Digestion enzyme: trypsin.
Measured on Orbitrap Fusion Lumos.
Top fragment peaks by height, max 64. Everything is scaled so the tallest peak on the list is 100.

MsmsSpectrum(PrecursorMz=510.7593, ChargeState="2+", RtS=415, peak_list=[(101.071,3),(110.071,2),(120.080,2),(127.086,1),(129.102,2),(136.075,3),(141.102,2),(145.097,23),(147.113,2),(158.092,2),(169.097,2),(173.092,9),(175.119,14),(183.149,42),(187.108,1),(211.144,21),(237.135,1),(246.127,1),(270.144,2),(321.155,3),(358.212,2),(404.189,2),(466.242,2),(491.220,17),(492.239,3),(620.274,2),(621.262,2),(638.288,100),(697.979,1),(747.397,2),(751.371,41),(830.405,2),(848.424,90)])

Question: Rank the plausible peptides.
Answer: TAPLFSNDR
Est. probability: 99%

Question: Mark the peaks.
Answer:
- y1 +R, 175.119
- y3 +ND, 404.189
- y4 +S, 491.220
- y5 +F, 638.288
- y6 +L, 751.371
- y7 +P, 848.424
- b2 +TA, 173.092
- b3 +P, 270.144
- y1-17, 158.092
- y5-18, 620.274
- y5-17, 621.262
- a2, 145.097
- int AP-28, 141.102
- int AP, 169.097
- int PL-28, 183.149
- int PL, 211.144
- int PLF, 358.212
- immonium F, 120.080

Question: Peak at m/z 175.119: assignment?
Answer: That peak, m/z 175.119, is y1: the last residue (R), charge 1+.

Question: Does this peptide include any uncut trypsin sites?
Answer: Zero missed sites.

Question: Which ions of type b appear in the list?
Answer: b2 and b3.